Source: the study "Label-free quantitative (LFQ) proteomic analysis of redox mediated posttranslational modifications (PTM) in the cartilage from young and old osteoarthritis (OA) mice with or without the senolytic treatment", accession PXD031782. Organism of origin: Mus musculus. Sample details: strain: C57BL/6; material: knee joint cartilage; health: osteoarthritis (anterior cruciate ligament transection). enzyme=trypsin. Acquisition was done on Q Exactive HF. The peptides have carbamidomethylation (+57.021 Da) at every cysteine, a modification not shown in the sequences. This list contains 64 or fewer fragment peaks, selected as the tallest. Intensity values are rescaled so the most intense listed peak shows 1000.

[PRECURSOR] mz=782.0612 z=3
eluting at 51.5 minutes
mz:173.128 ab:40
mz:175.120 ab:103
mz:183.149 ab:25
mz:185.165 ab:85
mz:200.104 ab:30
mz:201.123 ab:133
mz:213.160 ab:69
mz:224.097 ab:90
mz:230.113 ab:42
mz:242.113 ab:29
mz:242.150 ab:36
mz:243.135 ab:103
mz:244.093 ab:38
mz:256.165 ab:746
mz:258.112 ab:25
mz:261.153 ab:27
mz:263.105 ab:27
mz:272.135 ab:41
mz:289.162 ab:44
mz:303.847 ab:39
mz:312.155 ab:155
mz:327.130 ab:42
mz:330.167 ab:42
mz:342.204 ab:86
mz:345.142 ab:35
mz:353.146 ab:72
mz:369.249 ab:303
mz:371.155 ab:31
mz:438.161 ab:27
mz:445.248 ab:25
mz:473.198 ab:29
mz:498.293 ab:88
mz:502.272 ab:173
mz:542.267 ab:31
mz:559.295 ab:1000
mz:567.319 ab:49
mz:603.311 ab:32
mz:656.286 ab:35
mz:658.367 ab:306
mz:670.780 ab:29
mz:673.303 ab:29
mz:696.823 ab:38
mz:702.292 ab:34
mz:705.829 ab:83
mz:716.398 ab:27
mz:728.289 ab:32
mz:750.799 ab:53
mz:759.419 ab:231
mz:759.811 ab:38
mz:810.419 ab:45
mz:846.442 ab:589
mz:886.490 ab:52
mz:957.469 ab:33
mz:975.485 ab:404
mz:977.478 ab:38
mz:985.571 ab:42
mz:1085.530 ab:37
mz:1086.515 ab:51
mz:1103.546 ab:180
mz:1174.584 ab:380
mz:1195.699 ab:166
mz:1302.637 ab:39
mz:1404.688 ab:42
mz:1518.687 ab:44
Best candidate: (+43.01)-IVLESLQDTQAQESTVGGGVNR 0.85 / anything else 0.15
Theoretical neutral mass: 2343.1666 Da
Share of listed intensity explained: 82%
Stretches of unproven order: I1-V2, S5-T9, G19-V20
Explained peaks:
mz:173.128 ab:40 int. SL-CO
mz:175.120 ab:103 y1
mz:183.149 ab:25 n/a
mz:185.165 ab:85 int. VL-CO
mz:200.104 ab:30 int. QA
mz:201.123 ab:133 int. SL
mz:213.160 ab:69 int. VL
mz:224.097 ab:90 n/a
mz:230.113 ab:42 int. TQ
mz:242.113 ab:29 n/a
mz:242.150 ab:36 int. LQ
mz:243.135 ab:103 int. LE
mz:244.093 ab:38 int. QD
mz:256.165 ab:746 b2
mz:258.112 ab:25 n/a
mz:261.153 ab:27 n/a
mz:263.105 ab:27 n/a
mz:272.135 ab:41 y2-NH3
mz:289.162 ab:44 y2
mz:303.847 ab:39 n/a
mz:312.155 ab:155 int. LES-H2O
mz:327.130 ab:42 int. QDT-H2O
mz:330.167 ab:42 int. LES
mz:342.204 ab:86 int. VLE
mz:345.142 ab:35 int. QDT
mz:353.146 ab:72 n/a
mz:369.249 ab:303 b3
mz:371.155 ab:31 n/a
mz:438.161 ab:27 n/a
mz:445.248 ab:25 y4
mz:473.198 ab:29 int. QDTQ
mz:498.293 ab:88 b4
mz:502.272 ab:173 y5
mz:542.267 ab:31 y6-NH3
mz:559.295 ab:1000 y6
mz:567.319 ab:49 b5-H2O
mz:603.311 ab:32 n/a
mz:656.286 ab:35 n/a
mz:658.367 ab:306 y7
mz:670.780 ab:29 n/a
mz:673.303 ab:29 n/a
mz:696.823 ab:38 n/a
mz:702.292 ab:34 n/a
mz:705.829 ab:83 n/a
mz:716.398 ab:27 n/a
mz:728.289 ab:32 n/a
mz:750.799 ab:53 n/a
mz:759.419 ab:231 y8
mz:759.811 ab:38 n/a
mz:810.419 ab:45 n/a
mz:846.442 ab:589 y9
mz:886.490 ab:52 n/a
mz:957.469 ab:33 y10-H2O
mz:975.485 ab:404 y10
mz:977.478 ab:38 n/a
mz:985.571 ab:42 n/a
mz:1085.530 ab:37 y11-H2O
mz:1086.515 ab:51 y11-NH3
mz:1103.546 ab:180 y11
mz:1174.584 ab:380 y12
mz:1195.699 ab:166 n/a
mz:1302.637 ab:39 y13
mz:1404.688 ab:42 n/a
mz:1518.687 ab:44 n/a